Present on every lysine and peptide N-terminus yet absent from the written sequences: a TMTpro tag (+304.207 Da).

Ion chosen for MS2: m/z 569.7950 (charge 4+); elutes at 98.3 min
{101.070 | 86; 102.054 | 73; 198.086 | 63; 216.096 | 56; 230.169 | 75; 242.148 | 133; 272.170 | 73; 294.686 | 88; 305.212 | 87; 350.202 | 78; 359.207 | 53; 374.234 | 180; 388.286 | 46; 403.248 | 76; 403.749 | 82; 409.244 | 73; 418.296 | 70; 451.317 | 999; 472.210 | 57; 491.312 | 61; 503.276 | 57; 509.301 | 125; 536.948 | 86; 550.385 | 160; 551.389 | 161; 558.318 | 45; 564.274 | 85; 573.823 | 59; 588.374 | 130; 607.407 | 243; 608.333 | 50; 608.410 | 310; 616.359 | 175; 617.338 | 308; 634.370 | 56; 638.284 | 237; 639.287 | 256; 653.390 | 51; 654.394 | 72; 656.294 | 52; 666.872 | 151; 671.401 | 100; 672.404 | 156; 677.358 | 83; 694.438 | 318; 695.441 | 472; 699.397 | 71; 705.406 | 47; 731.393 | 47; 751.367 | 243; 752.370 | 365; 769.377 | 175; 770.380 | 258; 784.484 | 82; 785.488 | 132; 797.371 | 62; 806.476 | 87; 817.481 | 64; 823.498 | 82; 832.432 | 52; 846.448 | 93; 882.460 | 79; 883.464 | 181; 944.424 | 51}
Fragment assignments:
  451.32 y1
  588.37 y2
  817.48 y4
  409.24 y4 2+
  509.30 y6 2+
  573.82 y7 2+
  617.34 y8 2+
  666.87 y9 2+
  731.39 y10 2+
  944.42 b5
  608.33 y8-H2O 2+
  503.28 b2-H3PO4
  616.36 b3-H3PO4
  797.37 b4-H2O
  846.45 b5-H3PO4
  101.07 immonium Q
  102.05 immonium E
  305.21 intact tag
ID: ES(+79.97)LTEVSETVTQHK
Conf.: 90%
Alternatives: ESLT(+79.97)EVSETVTQHK (5%)
The fragments leave the site open.
PTMs: phosphorylation on S2; Elemental formula: C82[13C]14H161N20[15N]4O36P; Calculated monoisotopic mass: 2275.1594 Da; Mass error: -3.7 ppm; Explained intensity: 31%; Backbone bonds with an ion: 8 of 13; Residues the ladder does not order: E1-T4, T9-V10, T11-Q12

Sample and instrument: Sample details: fraction: 5. Peptides were produced with trypsin as the protease. Note that fragmentation was by HCD.